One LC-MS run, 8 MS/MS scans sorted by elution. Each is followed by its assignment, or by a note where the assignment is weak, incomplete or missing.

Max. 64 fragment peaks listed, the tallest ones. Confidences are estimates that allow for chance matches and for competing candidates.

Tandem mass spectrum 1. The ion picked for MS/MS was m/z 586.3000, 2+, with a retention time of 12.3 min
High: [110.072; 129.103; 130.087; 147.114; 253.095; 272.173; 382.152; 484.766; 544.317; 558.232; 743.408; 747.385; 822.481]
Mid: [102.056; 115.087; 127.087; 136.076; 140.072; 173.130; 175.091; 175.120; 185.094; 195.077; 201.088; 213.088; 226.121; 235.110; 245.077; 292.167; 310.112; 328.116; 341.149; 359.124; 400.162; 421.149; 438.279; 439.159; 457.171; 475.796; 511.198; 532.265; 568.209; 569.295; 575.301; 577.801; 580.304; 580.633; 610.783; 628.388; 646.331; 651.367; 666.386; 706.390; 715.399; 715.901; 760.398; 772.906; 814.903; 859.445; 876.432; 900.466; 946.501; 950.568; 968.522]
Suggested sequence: unassigned

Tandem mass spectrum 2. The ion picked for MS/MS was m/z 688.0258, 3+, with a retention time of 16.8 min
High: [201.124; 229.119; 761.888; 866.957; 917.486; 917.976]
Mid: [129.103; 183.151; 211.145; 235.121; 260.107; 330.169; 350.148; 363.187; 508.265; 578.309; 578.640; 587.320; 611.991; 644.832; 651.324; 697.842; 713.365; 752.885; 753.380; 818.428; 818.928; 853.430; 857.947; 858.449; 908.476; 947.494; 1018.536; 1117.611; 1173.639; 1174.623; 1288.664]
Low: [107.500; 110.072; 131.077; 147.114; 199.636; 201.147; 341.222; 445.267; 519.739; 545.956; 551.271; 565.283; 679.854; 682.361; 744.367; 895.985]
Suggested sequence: no reliable match

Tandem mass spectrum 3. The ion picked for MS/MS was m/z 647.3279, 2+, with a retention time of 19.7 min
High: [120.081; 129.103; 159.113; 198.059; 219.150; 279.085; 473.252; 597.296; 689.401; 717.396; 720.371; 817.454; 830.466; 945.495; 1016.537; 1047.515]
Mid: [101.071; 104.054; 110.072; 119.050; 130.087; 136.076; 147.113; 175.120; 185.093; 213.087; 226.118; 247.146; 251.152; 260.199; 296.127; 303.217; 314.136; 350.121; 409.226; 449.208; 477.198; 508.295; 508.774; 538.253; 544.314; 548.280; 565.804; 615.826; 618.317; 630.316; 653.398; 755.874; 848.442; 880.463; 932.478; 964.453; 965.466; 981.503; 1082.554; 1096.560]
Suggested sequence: FVDDGAGGVTVTR
Assignment confidence: 80%
Other possibilities: nothing close
Identified fragments: 120.081 immonium F; 175.120 y1; 219.150 a2; 247.146 b2; 409.226 y9 2+; 449.208 a4; 477.198 b4; 689.401 y7; 817.454 y9; 932.478 y10; 1047.515 y11
Another precursor seems to contribute: M[Oxidation]MAPQFQQAAR [z=2] - 279.085 b2; 350.121 b3; 848.442 y7; 945.495 y8; 1016.537 y9

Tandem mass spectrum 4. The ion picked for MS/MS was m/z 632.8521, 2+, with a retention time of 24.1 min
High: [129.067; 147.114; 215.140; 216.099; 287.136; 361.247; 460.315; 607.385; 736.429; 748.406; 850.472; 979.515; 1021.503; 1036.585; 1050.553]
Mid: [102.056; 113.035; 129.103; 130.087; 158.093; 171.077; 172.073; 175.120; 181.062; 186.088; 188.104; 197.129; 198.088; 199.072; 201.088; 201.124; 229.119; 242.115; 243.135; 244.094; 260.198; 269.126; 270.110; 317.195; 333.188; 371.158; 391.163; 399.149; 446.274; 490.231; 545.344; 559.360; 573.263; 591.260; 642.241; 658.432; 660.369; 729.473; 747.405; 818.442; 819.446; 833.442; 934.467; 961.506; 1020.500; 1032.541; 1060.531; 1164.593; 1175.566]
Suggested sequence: VEGSYAVVVVSR
Assignment confidence: 80%
Other possibilities: nothing close
Identified fragments: 102.056 immonium E; 158.093 y1-NH3; 175.120 y1; 201.124 a2; 229.119 b2; 559.360 y5; 658.432 y6; 729.473 y7; 1036.585 y10
Another precursor seems to contribute: ELSDASDVLSAR [z=2] - 243.135 b2; 333.188 y3; 446.274 y4; 545.344 y5; 660.369 y6; 747.405 y7; 818.442 y8; 1020.500 y10

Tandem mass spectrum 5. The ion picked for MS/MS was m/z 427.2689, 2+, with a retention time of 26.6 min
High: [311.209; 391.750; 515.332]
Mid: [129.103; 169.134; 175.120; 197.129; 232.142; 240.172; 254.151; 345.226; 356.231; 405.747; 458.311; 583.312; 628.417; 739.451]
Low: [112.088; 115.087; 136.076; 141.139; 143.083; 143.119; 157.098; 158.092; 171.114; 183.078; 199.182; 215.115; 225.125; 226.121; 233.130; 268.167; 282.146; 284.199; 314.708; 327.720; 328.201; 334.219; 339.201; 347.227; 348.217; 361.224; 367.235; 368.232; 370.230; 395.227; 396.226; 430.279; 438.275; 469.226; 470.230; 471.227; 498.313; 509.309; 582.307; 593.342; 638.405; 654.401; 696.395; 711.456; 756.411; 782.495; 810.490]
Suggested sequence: no reliable match

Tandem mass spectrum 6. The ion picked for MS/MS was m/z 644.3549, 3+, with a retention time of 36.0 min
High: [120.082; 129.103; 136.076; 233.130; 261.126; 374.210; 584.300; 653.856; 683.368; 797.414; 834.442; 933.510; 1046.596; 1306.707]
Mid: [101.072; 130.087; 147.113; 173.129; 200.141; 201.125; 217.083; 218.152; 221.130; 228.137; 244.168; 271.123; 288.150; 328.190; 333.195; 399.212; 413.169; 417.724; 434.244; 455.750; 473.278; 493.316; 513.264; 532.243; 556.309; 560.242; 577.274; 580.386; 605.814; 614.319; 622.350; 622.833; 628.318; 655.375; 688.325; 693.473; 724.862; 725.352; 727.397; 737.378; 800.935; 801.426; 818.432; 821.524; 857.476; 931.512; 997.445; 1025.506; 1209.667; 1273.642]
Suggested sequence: KIAPVALQLYEQMSDPK
Assignment confidence: 85%
Other possibilities: nothing close
Modifications: none; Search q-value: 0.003
Identified fragments: 101.072 immonium Q; 129.103 y1-H2O; 130.087 y1-NH3; 136.076 immonium Y; 147.113 y1; 244.168 y2; 560.242 y5-NH3; 577.274 y5; 580.386 b6; 693.473 b7; 821.524 b8; 997.445 y8; 1209.667 b11-NH3

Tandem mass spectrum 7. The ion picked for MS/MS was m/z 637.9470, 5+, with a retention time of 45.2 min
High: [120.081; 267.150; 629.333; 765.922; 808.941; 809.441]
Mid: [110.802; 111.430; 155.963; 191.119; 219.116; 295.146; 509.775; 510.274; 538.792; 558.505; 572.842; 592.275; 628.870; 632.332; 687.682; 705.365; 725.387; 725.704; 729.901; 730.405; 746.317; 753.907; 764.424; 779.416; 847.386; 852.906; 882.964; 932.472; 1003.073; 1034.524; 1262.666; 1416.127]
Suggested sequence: no reliable match

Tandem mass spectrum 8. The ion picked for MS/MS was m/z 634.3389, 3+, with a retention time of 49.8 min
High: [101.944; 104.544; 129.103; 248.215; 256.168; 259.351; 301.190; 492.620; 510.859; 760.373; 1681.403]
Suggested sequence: AAIATGLADMILAADAMPGK
Assignment confidence: 60%
Other possibilities: nothing close
Identified fragments: 129.103 y1-H2O; 256.168 b3; 301.190 y3; 760.373 y8

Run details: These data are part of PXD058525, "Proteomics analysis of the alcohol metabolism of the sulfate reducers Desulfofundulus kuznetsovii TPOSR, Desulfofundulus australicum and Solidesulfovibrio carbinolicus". Recorded for this sample: material: cells; genotype: wild type; treatment: electron donor: methanol; dose: 20 mM; medium: sulfate basal medium with cobalt and vitamin B12; time: mid-exponential phase. For digestion, trypsin was used. The peptide ions were fragmented by HCD; the mass spectrometer was Orbitrap Exploris 480.